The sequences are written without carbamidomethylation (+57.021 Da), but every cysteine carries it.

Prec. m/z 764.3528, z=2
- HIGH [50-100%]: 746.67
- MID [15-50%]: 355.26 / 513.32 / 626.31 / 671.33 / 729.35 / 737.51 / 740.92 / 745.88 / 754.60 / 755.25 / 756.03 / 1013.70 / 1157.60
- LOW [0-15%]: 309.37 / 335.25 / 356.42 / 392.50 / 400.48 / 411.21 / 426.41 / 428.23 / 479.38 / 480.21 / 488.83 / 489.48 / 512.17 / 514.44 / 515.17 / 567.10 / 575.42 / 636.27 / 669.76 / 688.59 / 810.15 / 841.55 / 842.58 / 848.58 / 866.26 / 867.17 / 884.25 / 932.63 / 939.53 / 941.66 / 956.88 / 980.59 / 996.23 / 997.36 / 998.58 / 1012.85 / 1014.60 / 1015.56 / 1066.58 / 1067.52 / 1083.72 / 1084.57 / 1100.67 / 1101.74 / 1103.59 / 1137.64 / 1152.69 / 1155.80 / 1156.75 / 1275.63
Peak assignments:
mz,ion
671.33,y14++
626.31,y6
755.25,prec-H2O++
513.32,y5
754.60,y7
737.51,y7-NH3
1013.70,y10
1157.60,y12
355.26,y3
841.55,y8
426.41,y4
1100.67,y11
1014.60,y10 isotope
997.36,b11-H2O
956.88,y9
514.44,y5 isotope
515.17,b6
842.58,y8 isotope
1084.57,b12-H2O
356.42,y3 isotope
1083.72,y11-NH3
428.23,b5
1101.74,y11 isotope
939.53,y9-NH3
Putative peptide: EGPSGSGDSQLSASSR(+6.02)
ID confidence: 99%
Runners-up: -
Chemical formula: C52[13C]6H96N20O28
Precursor mass error: +0.4 ppm
Share of listed intensity explained: 46%
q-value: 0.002
From protein: General transcription factor 3C polypeptide 1 (GTF3C1, Q12789)
Protein positions: 743-758
Precursor neutral mass: 1526.691 Da
Order taken from the database: E1-G2, P3-S4, S14-R16

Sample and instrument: Taxonomy: Homo sapiens. Experimental condition: strain: HEK293 Flp-In T-REx; material: GFP-Trap immunoprecipitate from whole-cell extract; treatment: doxycycline induction of GFP-tagged bait; time: 3 h induction; extract: SDS-PAGE gel slices, in-gel trypsin digest; mixed silac conditions: parental control cells (light), GFP-NHP2 (medium), GFP-GAR1 (heavy). enzyme=trypsin. Acquired on LTQ Orbitrap Elite. MS2 resolution: low (0.5 m/z tolerance).